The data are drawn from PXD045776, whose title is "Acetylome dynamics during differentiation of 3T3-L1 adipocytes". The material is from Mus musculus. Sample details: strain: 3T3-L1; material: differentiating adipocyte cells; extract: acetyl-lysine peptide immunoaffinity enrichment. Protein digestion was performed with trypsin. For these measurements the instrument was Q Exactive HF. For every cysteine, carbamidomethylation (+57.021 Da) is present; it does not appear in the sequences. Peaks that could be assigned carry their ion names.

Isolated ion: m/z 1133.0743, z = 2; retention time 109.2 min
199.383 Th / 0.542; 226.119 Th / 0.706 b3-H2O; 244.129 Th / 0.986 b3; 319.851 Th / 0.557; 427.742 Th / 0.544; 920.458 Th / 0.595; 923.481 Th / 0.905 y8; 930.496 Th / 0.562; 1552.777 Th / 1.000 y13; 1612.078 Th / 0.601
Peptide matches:
  VGSVLQEGCEK[Acetyl]ISQLYGDLK | 55%